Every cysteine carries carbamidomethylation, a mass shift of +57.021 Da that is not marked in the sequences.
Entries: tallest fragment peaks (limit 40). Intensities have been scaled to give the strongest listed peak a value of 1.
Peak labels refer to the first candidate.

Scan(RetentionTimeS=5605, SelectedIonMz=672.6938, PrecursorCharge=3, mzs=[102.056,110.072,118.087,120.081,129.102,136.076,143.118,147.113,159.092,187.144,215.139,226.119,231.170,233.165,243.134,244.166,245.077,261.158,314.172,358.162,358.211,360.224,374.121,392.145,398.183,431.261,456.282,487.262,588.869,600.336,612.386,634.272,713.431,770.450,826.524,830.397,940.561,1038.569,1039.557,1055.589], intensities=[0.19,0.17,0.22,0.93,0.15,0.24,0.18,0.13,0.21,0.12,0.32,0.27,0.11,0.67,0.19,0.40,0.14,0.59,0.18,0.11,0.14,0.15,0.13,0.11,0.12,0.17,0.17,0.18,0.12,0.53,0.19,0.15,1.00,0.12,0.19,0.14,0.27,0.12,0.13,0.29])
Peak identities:
118.087	y1
231.170	y2
456.282	y4
612.386	y5
713.431	y6
826.524	y7
940.561	y8
1055.589	y9
261.158	b2
634.272	b5
1038.569	y9-NH3
830.397	b7-H2O
233.165	a2
187.144	internal LT-CO
215.139	internal LT
226.119	internal PQ
243.134	internal EL
245.077	internal ED
358.162	internal DEL
374.121	internal EDE
392.145	internal FED
102.056	imm E
120.081	imm F
First choice: LFEDELTLDNLTRPQLV, probability 99%
Modifications: none; Calculated mass: 2015.0575 Da; Precursor mass error: +1.0 ppm; Cleavages seen: 10 of 16; From protein: Mitochondrial proton/calcium exchanger protein (LETM1, O95202); Residues the ladder does not order: L1-F2, E3-E5, L6-L8, P14-Q15

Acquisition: The sample comes from Homo sapiens. Fragmentation method: HCD.